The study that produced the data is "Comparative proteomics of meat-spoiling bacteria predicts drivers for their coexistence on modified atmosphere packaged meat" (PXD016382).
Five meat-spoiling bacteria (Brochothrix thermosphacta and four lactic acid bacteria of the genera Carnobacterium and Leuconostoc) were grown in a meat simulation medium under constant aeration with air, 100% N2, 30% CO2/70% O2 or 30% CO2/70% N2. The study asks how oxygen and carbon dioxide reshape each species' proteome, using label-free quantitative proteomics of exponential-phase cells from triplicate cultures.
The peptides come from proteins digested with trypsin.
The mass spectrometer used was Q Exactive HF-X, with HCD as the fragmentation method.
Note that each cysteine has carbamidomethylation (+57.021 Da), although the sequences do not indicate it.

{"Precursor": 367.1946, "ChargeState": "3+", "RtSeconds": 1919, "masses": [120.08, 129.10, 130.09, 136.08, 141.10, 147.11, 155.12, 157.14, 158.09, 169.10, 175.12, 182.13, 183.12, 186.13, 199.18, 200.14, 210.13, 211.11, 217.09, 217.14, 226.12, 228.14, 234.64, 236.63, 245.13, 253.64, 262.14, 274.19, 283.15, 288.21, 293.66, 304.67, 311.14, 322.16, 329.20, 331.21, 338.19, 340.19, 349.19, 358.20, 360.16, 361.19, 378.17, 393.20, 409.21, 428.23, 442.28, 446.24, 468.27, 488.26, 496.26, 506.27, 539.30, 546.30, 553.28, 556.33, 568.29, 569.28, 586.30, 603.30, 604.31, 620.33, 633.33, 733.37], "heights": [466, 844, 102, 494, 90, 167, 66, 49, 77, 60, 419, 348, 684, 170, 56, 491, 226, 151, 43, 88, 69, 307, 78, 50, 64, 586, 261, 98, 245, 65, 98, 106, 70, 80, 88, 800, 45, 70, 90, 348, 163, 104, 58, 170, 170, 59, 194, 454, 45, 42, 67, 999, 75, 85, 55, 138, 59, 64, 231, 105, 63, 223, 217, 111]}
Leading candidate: GKYFGTDGVR
Match confidence: almost certain
Alternative assignments: nothing close
Formula: C49H74N14O15; Bonds covered: 8 of 9; Neutral mass: 1098.562 Da
Ions assigned:
120.08 imm(F)
136.08 imm(Y)
158.09 y1-NH3
169.10 b2-NH3
175.12 y1
186.13 b2
274.19 y2
293.66 y6-H2O^2+
331.21 y3
349.19 b3
361.19 prec-H2O^3+
428.23 y4-H2O
446.24 y4
468.27 a4
496.26 b4
553.28 b5
586.30 y6-H2O
604.31 y6
733.37 y7-H2O